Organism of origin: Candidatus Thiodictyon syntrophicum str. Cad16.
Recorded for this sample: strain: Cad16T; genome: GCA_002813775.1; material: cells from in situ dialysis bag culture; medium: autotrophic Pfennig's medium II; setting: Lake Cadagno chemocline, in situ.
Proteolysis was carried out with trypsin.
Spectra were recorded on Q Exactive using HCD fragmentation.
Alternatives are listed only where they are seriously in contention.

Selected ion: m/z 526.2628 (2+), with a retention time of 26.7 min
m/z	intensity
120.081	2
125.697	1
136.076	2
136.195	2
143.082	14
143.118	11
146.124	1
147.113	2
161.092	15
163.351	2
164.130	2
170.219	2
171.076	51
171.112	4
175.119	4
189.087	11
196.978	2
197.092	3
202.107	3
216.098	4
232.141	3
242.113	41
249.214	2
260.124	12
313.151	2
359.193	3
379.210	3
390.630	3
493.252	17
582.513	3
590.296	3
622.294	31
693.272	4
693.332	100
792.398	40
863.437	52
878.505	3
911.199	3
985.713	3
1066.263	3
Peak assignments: 693.332 is y6, 863.437 is y8, 171.076 is b2-H2O, 242.113 is b3-H2O, 792.398 is y7, 622.294 is y5, 493.252 is y4, 161.092 is a2, 260.124 is b3, 189.087 is b2, 143.118 is internal AV-CO, 171.112 is internal AV, 175.119 is y1, 379.210 is y3, 359.193 is b4, 232.141 is y2, 120.081 is imm F
Possible identities:
1. STAVAENFGR	0.99
PTMs: none | Formula: C44H70N14O16 | Calculated mass: 1050.5094 Da | Mass error: +1.5 ppm | Intensity explained: 85% | Bonds covered: 8 of 9 | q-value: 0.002 | From protein: Phosphate ABC transporter substrate-binding protein (THSYN_05760, A0A2K8U645) | Peptide ends: one end was not made by the enzyme | Order not shown by the fragments: S1-T2